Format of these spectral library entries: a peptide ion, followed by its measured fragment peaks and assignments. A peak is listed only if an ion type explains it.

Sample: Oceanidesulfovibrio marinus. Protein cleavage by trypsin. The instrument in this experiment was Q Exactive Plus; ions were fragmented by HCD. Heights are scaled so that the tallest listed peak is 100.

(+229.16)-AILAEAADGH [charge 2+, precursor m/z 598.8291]
102.055	4	immonium E
110.072	55	immonium H
156.077	100	y1
187.071	2	AD internal
195.088	10	y2-H2O
213.098	56	y2
230.170	40	whole tag
258.108	3	AAD internal
273.212	4	a1
301.207	15	b1
310.114	5	y3-H2O
328.125	22	y3
381.151	3	y4-H2O
386.295	4	a2
399.161	7	y4
414.291	19	b2
452.189	2	y5-H2O
470.199	5	y5
527.375	18	b3
589.821	12	precursor-H2O(2+)
727.455	28	b5
798.492	20	b6
869.529	9	b7
984.556	22	b8
1041.581	18	b9
Match confidence: 0.99

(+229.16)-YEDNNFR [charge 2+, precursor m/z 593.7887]
112.087	14	immonium R-NH3
120.081	59	immonium F
158.092	26	y1-NH3
175.119	100	y1
230.170	71	whole tag
305.160	20	y2-NH3
322.186	47	y2
393.232	28	b1
419.203	8	y3-NH3
494.281	7	a2
522.276	22	b2
533.245	11	y4-NH3
550.272	98	y4
584.783	15	precursor-H2O(2+)
585.278	22	precursor-NH3(2+)
637.302	74	b3
665.300	12	y5
751.343	17	b4
794.344	13	y6
837.391	7	a5
865.387	35	b5
Match confidence: 0.99

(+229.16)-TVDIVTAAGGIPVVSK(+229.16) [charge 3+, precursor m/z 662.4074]
143.081	3	AA internal
169.133	36	PV-CO internal
173.092	3	TA internal
186.087	3	AGG internal
197.128	35	PV internal
200.102	3	AAG internal
230.170	17	whole tag
296.196	6	PVV internal
376.275	25	y1
379.752	29	y5(2+)
463.307	34	y2
545.312	11	b3
562.375	50	y3
658.397	18	b4
757.464	23	b5
758.497	100	y5
840.501	7	b6-H2O
858.513	9	b6
911.537	3	b7-H2O
929.546	9	b7
1000.587	10	b8
1057.609	5	b9
1114.629	29	b10
1199.717	3	a11
1227.714	6	b11
Match confidence: 0.99

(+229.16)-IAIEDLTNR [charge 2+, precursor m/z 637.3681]
102.055	8	immonium E
112.087	8	immonium R-NH3
158.092	9	y1-NH3
175.119	58	y1
230.170	88	whole tag
272.135	17	y2-NH3
315.259	28	a1
343.254	47	b1
373.182	9	y3-NH3
390.209	6	y3
414.291	23	b2
486.267	5	y4-NH3
503.293	100	y4
527.375	19	b3
618.318	13	y5
628.368	14	precursor-H2O(2+)
628.860	17	precursor-NH3(2+)
656.419	13	b4
747.363	9	y6
771.444	75	b5
860.449	11	y7
884.527	13	b6
931.482	37	y8
985.575	8	b7
1099.613	6	b8
Match confidence: 0.99

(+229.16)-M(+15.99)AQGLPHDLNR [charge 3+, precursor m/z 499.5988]
110.071	23	immonium H
112.087	13	immonium R-NH3
158.092	22	y1-NH3
175.119	100	y1
230.170	25	whole tag
327.669	49	y5(2+)
376.195	76	y6(2+)
377.203	8	b1
402.245	25	y3
478.266	37	precursor-CH4SO(3+)
517.272	43	y4
569.324	57	b4-CH4SO
576.301	8	b3
633.321	53	b4
654.332	32	y5
682.407	32	b5-CH4SO
718.409	8	a5
746.405	19	b5
751.383	81	y6
Match confidence: 0.99

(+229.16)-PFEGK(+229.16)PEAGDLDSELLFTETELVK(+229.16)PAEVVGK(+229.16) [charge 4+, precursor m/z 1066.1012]
230.170	70	whole tag
376.275	12	y1
433.296	34	y2
509.309	32	b5(2+)
532.364	20	y3
603.332	17	b3
622.356	33	b7(2+)
631.433	14	y4
643.414	45	y8(2+)
657.875	10	b8(2+)
692.948	19	y9(2+)
743.899	75	b10(2+)
749.490	25	y10(2+)
760.474	7	y5
800.440	11	b11(2+)
814.012	8	y11(2+)
814.516	10	y11(2+) iso1
857.954	60	b12(2+)
864.535	21	y12(2+)
901.467	6	b13(2+)
928.564	100	y7
929.055	13	y13(2+)
965.992	29	b14(2+)
979.581	30	y14(2+)
1017.613	7	b5
1022.534	42	b15(2+)
1053.116	33	y15(2+)
1061.595	16	precursor-H2O(4+)
1061.844	35	precursor-NH3(4+)
1062.095	34	precursor-NH3(4+) iso1
1079.073	46	b16(2+)
1109.655	15	y16(2+)
1110.157	23	y16(2+) iso1
1111.938	53	b24(3+)
1152.610	21	b17(2+)
1166.197	10	y17(2+)
1203.134	6	b18(2+)
1267.656	8	b19(2+)
1274.234	17	y19(2+)
1285.823	16	y8
1382.695	7	b21(2+)
1388.289	11	y21(2+)
Match confidence: 0.99